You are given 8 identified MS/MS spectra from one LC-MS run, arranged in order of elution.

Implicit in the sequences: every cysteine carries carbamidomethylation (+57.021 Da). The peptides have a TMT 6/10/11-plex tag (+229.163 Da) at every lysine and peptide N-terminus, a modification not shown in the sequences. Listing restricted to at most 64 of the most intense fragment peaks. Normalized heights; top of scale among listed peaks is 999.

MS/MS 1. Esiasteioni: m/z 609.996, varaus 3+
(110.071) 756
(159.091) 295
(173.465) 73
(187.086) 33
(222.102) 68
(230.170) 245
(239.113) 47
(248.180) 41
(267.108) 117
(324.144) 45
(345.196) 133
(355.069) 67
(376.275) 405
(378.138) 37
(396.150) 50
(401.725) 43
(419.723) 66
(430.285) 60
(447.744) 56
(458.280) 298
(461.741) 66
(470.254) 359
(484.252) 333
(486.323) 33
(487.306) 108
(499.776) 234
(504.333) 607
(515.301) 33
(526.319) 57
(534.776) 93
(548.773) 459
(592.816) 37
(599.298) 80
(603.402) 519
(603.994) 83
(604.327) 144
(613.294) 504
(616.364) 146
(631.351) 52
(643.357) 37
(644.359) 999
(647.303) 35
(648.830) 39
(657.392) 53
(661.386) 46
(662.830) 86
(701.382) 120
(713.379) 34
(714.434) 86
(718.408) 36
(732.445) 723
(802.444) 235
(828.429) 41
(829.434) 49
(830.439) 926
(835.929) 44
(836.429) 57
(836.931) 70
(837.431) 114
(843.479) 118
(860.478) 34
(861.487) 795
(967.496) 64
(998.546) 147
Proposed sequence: DLWWHEEVQK
Confidence: 0.99
Mods: only the fixed ones; Theoretical neutral mass: 1826.9721 Da; Cleavages seen: 9 of 9; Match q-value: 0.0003; Taxon: Chaetomium thermophilum; Precursor neutral mass: 1826.966 Da
Peak assignments: 644.36 -> b3 | 830.44 -> b4 | 861.49 -> y5 | 110.07 -> imm(H) | 732.45 -> y4 | 504.33 -> y2 | 603.40 -> y3 | 613.29 -> b7 2+ | 548.77 -> b6 2+ | 376.28 -> y1 | 484.25 -> b5 2+ | 458.28 -> b2 | 159.09 -> imm(W) | 230.17 -> tag ion | 802.44 -> a4 | 499.78 -> y6 2+ | 998.55 -> y6 | 616.36 -> a3 | 604.33 -> prec-NH3 3+ | 345.20 -> b1 | 843.48 -> y5-H2O | 267.11 -> int. HE | 487.31 -> y2-NH3 | 662.83 -> b8 2+ | 714.43 -> y4-H2O | 603.99 -> prec-H2O 3+ | 967.50 -> b5 | 430.29 -> a2 | 396.15 -> int. HEE | 239.11 -> int. HE-CO | 324.14 -> int. WH | 592.82 -> y7 2+ | 378.14 -> int. HEE-H2O | 486.32 -> y2-H2O

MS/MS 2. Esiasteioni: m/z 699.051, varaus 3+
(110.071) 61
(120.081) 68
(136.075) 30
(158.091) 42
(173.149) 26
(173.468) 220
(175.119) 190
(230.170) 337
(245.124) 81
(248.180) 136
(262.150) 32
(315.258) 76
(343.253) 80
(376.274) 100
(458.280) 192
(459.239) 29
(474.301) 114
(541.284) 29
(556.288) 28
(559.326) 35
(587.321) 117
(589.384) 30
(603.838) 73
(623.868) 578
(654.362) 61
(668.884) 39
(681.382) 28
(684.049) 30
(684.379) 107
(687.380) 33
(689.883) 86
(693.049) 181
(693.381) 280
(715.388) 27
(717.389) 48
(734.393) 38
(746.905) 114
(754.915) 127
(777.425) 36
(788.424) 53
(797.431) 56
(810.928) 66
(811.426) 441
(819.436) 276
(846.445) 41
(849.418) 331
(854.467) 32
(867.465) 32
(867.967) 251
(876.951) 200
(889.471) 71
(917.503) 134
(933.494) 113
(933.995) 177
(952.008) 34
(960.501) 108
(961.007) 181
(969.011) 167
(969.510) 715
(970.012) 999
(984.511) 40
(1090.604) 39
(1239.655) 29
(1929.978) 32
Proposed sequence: IDEFDKTANELVSR
Confidence: 0.99
Mods: only the fixed ones; Theoretical neutral mass: 2094.1363 Da; Cleavages seen: 13 of 13; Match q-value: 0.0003; Taxon: Chaetomium thermophilum; Precursor neutral mass: 2094.131 Da
Peak assignments: 623.87 -> y9 2+ | 811.43 -> b10 2+ | 230.17 -> tag ion | 849.42 -> b5 | 693.38 -> prec-NH3 3+ | 819.44 -> y12 2+ | 867.97 -> b11 2+ | 876.95 -> y13 2+ | 458.28 -> b2 | 175.12 -> y1 | 693.05 -> prec-H2O 3+ | 917.50 -> b12 2+ | 754.92 -> y11 2+ | 587.32 -> b3 | 746.91 -> b9 2+ | 474.30 -> y4 | 689.88 -> b8 2+ | 245.12 -> y2-NH3 | 343.25 -> b1 | 315.26 -> a1 | 603.84 -> b6 2+ | 889.47 -> y8 | 120.08 -> imm(F) | 810.93 -> y12-NH3 2+ | 654.36 -> b7 2+ | 788.42 -> y7 | 717.39 -> y6 | 158.09 -> y1-NH3 | 734.39 -> b4 | 559.33 -> a3 | 952.01 -> b13-H2O 2+ | 262.15 -> y2 | 681.38 -> y10 2+

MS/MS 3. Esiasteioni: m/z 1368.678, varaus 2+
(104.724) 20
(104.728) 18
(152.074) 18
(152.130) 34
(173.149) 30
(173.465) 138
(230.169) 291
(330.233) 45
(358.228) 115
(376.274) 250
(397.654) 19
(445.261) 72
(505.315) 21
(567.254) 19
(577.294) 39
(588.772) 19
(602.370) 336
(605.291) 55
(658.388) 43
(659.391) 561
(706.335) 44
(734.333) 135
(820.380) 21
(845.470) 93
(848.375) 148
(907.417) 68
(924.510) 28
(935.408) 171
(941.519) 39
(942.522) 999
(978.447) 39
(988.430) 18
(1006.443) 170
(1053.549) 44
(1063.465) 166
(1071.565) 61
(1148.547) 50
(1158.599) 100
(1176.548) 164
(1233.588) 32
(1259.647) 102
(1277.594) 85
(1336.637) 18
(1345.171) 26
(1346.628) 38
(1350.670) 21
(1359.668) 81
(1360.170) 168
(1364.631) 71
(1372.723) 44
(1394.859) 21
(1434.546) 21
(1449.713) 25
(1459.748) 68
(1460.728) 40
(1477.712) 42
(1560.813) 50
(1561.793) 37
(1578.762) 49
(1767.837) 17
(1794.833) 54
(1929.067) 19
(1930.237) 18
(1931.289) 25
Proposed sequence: QSCENSAGLTSLTSEPWGPEK
Confidence: 0.99
Mods: only the fixed ones; Theoretical neutral mass: 2735.3478 Da; Cleavages seen: 20 of 20; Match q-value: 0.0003; Taxon: Chaetomium thermophilum; Precursor neutral mass: 2735.341 Da
Peak assignments: 942.52 -> y6 | 659.39 -> y4 | 602.37 -> y3 | 230.17 -> tag ion | 376.27 -> y1 | 935.41 -> b6 | 1006.44 -> b7 | 1360.17 -> prec-NH3 2+ | 1063.47 -> b8 | 1176.55 -> b9 | 848.38 -> b5 | 734.33 -> b4 | 358.23 -> b1 | 1259.65 -> y9 | 1158.60 -> y8 | 845.47 -> y5 | 1277.59 -> b10 | 1359.67 -> prec-H2O 2+ | 445.26 -> b2 | 1364.63 -> b11 | 1459.75 -> y11 | 907.42 -> a6 | 1071.57 -> y7 | 605.29 -> b3 | 1794.83 -> b15 | 1560.81 -> y12 | 1148.55 -> a9 | 1578.76 -> b13 | 330.23 -> a1 | 1053.55 -> y7-H2O | 1372.72 -> y10 | 706.34 -> a4 | 1477.71 -> b12 | 577.29 -> a3 | 978.45 -> a7 | 1346.63 -> b11-H2O | 924.51 -> y6-H2O | 1449.71 -> a12 | 505.32 -> y2 | 820.38 -> a5 | 567.25 -> int. PWGPE | 1336.64 -> a11 | 988.43 -> b7-H2O

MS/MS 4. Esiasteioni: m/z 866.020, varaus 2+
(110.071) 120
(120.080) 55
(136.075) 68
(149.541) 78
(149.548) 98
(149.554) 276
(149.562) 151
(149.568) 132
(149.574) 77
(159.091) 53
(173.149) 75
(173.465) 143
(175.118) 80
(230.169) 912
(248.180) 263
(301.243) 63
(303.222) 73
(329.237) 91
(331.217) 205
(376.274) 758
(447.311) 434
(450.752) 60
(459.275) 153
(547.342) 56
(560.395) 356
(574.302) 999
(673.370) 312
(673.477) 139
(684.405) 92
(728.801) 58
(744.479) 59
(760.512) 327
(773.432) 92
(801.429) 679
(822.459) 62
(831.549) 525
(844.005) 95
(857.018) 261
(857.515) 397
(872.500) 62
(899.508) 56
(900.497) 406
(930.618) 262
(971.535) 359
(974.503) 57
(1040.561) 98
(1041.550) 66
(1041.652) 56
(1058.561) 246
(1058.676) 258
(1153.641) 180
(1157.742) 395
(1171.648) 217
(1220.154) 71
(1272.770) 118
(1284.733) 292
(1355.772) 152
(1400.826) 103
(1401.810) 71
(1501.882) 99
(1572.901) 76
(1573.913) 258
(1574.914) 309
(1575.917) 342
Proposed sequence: TQDVQVASLLAK
Confidence: 0.99
Mods: only the fixed ones; Theoretical neutral mass: 1730.0344 Da; Cleavages seen: 11 of 11; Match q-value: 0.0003; Taxon: Chaetomium thermophilum; Precursor neutral mass: 1730.025 Da
Peak assignments: 574.30 -> b3 | 230.17 -> tag ion | 376.27 -> y1 | 801.43 -> b5 | 831.55 -> y6 | 447.31 -> y2 | 900.50 -> b6 | 857.52 -> prec-NH3 2+ | 1157.74 -> y9 | 971.54 -> b7 | 560.40 -> y3 | 760.51 -> y5 | 673.37 -> b4 | 1284.73 -> b10 | 930.62 -> y7 | 857.02 -> prec-H2O 2+ | 1058.68 -> y8 | 1058.56 -> b8 | 1171.65 -> b9 | 331.22 -> b1 | 1153.64 -> b9-H2O | 459.28 -> b2 | 1355.77 -> b11 | 673.48 -> y4 | 1272.77 -> y10 | 1400.83 -> y11 | 1040.56 -> b8-H2O | 773.43 -> a5 | 303.22 -> a1 | 872.50 -> a6 | 1041.65 -> y8-NH3

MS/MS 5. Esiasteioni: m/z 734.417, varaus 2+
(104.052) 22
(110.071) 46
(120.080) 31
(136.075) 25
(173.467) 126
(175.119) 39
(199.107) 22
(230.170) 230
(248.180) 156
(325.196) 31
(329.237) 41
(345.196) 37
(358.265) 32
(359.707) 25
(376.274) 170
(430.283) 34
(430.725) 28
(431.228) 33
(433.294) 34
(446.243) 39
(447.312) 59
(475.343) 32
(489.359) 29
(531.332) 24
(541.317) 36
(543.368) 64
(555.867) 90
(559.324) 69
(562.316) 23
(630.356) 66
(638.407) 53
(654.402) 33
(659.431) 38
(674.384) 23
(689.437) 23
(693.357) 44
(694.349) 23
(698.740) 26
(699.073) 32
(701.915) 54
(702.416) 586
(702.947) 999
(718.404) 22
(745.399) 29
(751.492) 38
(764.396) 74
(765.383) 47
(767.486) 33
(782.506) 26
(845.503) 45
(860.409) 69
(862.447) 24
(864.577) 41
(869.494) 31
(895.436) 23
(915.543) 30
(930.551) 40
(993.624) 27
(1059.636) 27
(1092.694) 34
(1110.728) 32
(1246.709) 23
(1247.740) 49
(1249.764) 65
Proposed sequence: DTIWSM[Oxidation]IK
Confidence: 0.90
Mods: oxidation on M6; Theoretical neutral mass: 1466.8209 Da; Cleavages seen: 6 of 7; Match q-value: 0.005; Taxon: Chaetomium thermophilum; Precursor neutral mass: 1466.819 Da
Peak assignments: 702.42 -> prec-CH4SO 2+ | 230.17 -> tag ion | 376.27 -> y1 | 559.32 -> b3 | 845.50 -> y5-CH4SO | 446.24 -> b2 | 659.43 -> y4-CH4SO | 345.20 -> b1 | 541.32 -> b3-H2O | 358.27 -> y1-H2O | 745.40 -> b4 | 489.36 -> y2 | 1059.64 -> y7-CH4SO | 531.33 -> a3 | 562.32 -> y7 2+ | 104.05 -> imm(M)

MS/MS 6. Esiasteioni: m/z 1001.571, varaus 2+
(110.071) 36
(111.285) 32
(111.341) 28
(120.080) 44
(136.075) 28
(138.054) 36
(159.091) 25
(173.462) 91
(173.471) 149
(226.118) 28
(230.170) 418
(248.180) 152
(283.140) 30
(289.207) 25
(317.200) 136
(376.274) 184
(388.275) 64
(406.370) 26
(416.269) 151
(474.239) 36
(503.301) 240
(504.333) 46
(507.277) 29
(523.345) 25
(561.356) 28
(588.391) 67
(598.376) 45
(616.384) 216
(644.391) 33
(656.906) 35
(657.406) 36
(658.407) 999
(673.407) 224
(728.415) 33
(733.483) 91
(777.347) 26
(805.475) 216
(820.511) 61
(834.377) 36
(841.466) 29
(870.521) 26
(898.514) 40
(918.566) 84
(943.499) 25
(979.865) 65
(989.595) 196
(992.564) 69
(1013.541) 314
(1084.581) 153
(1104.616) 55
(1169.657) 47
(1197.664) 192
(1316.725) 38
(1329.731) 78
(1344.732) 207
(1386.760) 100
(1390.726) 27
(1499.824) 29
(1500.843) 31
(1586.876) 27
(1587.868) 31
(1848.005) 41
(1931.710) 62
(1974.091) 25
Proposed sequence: SVSLGPQDALFPGQK
Confidence: 0.99
Mods: only the fixed ones; Theoretical neutral mass: 2001.1301 Da; Cleavages seen: 13 of 14; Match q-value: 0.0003; Taxon: Chaetomium thermophilum; Precursor neutral mass: 2001.127 Da
Peak assignments: 658.41 -> y4 | 230.17 -> tag ion | 1013.54 -> b8 | 503.30 -> b3 | 673.41 -> b5 | 616.38 -> b4 | 805.48 -> y5 | 1344.73 -> b11 | 989.60 -> y7 | 1197.66 -> b10 | 376.27 -> y1 | 1084.58 -> b9 | 416.27 -> b2 | 317.20 -> b1 | 1386.76 -> y11 | 918.57 -> y6 | 1329.73 -> y10 | 992.56 -> prec-H2O 2+ | 588.39 -> a4 | 388.28 -> a2 | 1104.62 -> y8 | 504.33 -> y2 | 598.38 -> b4-H2O | 120.08 -> imm(F) | 898.51 -> b7 | 1587.87 -> y13 isotope | 283.14 -> int. GPQ | 561.36 -> y3 | 226.12 -> int. PQ | 1586.88 -> y13 | 870.52 -> a7 | 289.21 -> a1

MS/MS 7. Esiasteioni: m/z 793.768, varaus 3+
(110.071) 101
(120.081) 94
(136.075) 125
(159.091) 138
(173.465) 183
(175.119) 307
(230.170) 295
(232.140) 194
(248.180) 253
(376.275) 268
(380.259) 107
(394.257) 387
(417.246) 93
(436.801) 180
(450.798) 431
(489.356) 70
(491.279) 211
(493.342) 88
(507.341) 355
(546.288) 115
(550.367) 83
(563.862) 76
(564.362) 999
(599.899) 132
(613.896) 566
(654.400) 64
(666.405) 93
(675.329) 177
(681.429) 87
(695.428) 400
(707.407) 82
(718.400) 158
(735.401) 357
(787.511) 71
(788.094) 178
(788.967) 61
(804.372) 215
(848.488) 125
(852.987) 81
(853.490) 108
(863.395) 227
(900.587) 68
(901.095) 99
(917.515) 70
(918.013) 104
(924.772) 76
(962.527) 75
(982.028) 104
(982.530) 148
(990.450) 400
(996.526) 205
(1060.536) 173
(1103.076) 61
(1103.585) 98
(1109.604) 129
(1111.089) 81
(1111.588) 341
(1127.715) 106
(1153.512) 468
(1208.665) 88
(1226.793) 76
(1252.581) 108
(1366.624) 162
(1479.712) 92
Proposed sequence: AKEIINVYWEEELER
Confidence: 0.99
Mods: only the fixed ones; Theoretical neutral mass: 2378.2888 Da; Cleavages seen: 11 of 14; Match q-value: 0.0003; Taxon: Chaetomium thermophilum; Precursor neutral mass: 2378.282 Da
Peak assignments: 564.36 -> b6 2+ | 613.90 -> b7 2+ | 1153.51 -> y8 | 450.80 -> b4 2+ | 695.43 -> b8 2+ | 990.45 -> y7 | 394.26 -> b3 2+ | 507.34 -> b5 2+ | 175.12 -> y1 | 230.17 -> tag ion | 804.37 -> y6 | 788.09 -> prec-NH3 3+ | 675.33 -> y5 | 1366.62 -> y10 | 982.53 -> b12 2+ isotope | 159.09 -> imm(W) | 136.08 -> imm(Y) | 546.29 -> y4 | 853.49 -> b10 2+ isotope | 1252.58 -> y9 | 1127.72 -> b6 | 982.03 -> b12 2+ | 918.01 -> b11 2+ isotope | 417.25 -> y3 | 1479.71 -> y11 | 852.99 -> b10 2+ | 1226.79 -> b7 | 787.51 -> b3 | 917.52 -> b11 2+ | 900.59 -> b4

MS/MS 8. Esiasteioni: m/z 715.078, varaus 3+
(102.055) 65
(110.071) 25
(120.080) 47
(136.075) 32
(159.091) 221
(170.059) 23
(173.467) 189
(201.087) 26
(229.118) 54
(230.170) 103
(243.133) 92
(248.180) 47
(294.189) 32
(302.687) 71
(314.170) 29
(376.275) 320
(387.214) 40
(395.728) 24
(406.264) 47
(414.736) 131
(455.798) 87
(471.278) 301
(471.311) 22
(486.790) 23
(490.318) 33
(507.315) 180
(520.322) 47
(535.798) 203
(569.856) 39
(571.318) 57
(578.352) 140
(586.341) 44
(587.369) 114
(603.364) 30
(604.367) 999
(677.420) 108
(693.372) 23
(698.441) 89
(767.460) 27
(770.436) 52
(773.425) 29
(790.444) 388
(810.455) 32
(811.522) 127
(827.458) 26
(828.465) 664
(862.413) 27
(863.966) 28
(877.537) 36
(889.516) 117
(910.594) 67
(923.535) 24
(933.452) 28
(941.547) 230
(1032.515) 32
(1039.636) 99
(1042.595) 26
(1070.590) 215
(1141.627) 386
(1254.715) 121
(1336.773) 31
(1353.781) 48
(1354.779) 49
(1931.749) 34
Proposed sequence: QIDELIEAIVWPMK
Confidence: 0.99
Mods: only the fixed ones; Theoretical neutral mass: 2142.2164 Da; Cleavages seen: 11 of 13; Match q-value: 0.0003; Taxon: Chaetomium thermophilum; Precursor neutral mass: 2142.212 Da
Peak assignments: 604.37 -> y3 | 828.47 -> b5 | 790.44 -> y4 | 1141.63 -> b8 | 376.28 -> y1 | 941.55 -> b6 | 159.09 -> imm(W) | 1070.59 -> b7 | 507.32 -> y2 | 1254.72 -> b9 | 889.52 -> y5 | 230.17 -> tag ion | 243.13 -> int. EL | 302.69 -> y3 2+ | 102.06 -> imm(E) | 229.12 -> int. ID | 770.44 -> y11-H2O 2+ | 1354.78 -> b10 isotope | 1353.78 -> b10 | 586.34 -> b3 | 387.21 -> y4-NH3 2+ | 810.46 -> b5-H2O | 773.43 -> y4-NH3 | 314.17 -> int. IEA | 1042.60 -> a7 | 201.09 -> int. EA | 395.73 -> y4 2+ | 923.54 -> b6-H2O | 471.31 -> b2

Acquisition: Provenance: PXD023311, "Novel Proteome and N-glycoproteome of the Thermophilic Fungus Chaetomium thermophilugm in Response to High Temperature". Material from Thermochaetoides thermophila was analysed. Sample conditions: strain: CGMCC 3.17990; material: mycelium; medium: CCM medium; time: 3 days growth; temperature: 30, 50 and 55 °C mixed in one TMT set; fraction: 13. Peptides were generated by digestion with trypsin. Recorded with HCD fragmentation (instrument: Q Exactive Plus).